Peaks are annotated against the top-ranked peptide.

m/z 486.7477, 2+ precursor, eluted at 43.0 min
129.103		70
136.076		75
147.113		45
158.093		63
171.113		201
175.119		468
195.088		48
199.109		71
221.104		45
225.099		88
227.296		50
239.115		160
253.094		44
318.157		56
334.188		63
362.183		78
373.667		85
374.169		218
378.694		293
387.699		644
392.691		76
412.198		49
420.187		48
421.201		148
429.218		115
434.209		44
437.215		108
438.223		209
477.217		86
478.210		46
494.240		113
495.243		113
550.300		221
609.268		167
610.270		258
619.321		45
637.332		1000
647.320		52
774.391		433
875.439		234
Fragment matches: y1-NH3 (158.093), a2 (171.113), y1 (175.119), b2 (199.109), internal TH-H2O (221.104), internal HS (225.099), internal TH (239.115), b3-H2O (318.157), y6-H2O++ (378.694), y6++ (387.699), y3-NH3 (420.187), y7-H2O++ (429.218), y3 (437.215), y7++ (438.223), y4 (550.300), y5-H2O (619.321), y5 (637.332), y6 (774.391), y7 (875.439)
Plausible peptides:
1) PTHSIFDR, 0.99
Elemental formula: C43H65N13O13
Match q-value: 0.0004

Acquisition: The sample material stems from Arabidopsis thaliana. Conditions of this sample: strain: Col-0; material: seedlings, 7-day-old; extract: streptavidin pull-down of biotinylated proteins, on-bead trypsin digest. Proteins were digested with trypsin. MS2 spectra: HCD, acquired on Orbitrap Exploris 480.